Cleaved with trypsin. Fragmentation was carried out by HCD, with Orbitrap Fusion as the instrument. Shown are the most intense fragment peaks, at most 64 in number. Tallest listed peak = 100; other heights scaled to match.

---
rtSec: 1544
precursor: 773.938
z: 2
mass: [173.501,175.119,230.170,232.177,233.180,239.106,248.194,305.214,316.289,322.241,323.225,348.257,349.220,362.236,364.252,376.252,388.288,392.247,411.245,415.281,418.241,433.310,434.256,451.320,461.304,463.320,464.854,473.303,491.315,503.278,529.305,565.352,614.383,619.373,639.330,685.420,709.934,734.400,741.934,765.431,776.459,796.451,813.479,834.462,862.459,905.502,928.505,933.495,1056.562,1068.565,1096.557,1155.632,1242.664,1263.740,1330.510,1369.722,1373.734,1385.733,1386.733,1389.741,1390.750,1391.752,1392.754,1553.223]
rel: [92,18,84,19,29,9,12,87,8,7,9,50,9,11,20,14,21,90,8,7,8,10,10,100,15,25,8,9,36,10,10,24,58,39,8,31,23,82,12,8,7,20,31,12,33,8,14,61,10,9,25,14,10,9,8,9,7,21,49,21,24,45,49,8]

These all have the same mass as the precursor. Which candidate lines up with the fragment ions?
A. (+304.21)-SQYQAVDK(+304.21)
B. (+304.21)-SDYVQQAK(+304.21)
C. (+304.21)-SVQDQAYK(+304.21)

Candidate C.

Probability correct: 99%
Peak identities:
y1 451.320
b1 392.247
whole tag 305.214
b4 734.400
b6 933.495
y2 614.383
b3 619.373
b2 491.315
b5 862.459
y4 813.479
y3 685.420
b7 1096.557
a2 463.320
y4-NH3 796.451
a1 364.252
y7 1155.632
y5 928.505
a5 834.462
y6 1056.562
y1-H2O 433.310
b2-H2O 473.303
a7 1068.565
p-NH3^2+ 765.431
a6 905.502